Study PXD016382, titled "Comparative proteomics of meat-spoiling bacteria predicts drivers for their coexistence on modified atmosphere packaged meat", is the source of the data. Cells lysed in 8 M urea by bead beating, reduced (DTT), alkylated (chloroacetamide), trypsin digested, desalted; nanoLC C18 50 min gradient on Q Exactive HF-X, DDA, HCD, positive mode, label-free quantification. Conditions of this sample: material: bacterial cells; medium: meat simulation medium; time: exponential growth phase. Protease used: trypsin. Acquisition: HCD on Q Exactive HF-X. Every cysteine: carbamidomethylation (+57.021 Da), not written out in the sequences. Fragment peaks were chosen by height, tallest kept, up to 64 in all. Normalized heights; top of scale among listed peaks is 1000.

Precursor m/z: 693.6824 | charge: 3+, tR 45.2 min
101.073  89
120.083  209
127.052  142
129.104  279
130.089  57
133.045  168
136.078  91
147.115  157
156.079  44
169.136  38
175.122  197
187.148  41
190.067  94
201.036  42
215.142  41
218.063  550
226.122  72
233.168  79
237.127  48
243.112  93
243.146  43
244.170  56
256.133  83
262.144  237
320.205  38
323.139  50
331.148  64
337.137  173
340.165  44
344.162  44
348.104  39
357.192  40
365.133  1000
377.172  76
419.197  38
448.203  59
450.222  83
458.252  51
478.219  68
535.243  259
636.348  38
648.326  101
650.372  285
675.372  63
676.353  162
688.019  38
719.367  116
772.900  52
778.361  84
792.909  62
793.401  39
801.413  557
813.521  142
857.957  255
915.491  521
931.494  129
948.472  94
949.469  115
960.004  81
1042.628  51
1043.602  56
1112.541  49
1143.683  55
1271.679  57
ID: CGFIGCINNKPVAISADDK (almost certain, 99%)
Modifications: only the fixed ones
Formula: C88H143N25O29S2
Calculated monoisotopic mass: 2077.9925 Da
Share of listed intensity explained: 67%
Bond coverage: 13 of 18
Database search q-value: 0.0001
Protein: asparagine synthase (glutamine-hydrolyzing) (asnB, A0A1D2LRT6)
Protein positions: 2-20
Residues the ladder does not order: C6-I7, N8-K10, P11-V12, S15-A16
Identified fragments: 365.133 (b3), 801.413 (y15 2+), 218.063 (b2), 915.491 (y9), 129.104 (y1-H2O), 535.243 (b5), 857.957 (y16 2+), 262.144 (y2), 120.083 (imm. F), 337.137 (a3), 133.045 (a1), 147.115 (y1), 931.494 (y17 2+), 719.367 (y7), 648.326 (y6), 190.067 (a2), 450.222 (a4), 960.004 (y18 2+), 377.172 (y3), 478.219 (b4), 331.148 (int. IGC), 1271.679 (y12), 130.089 (y1-NH3), 772.900 (b14 2+), 458.252 (y9 2+), 243.146 (int. NK), 357.192 (int. NNK), 636.348 (y12 2+)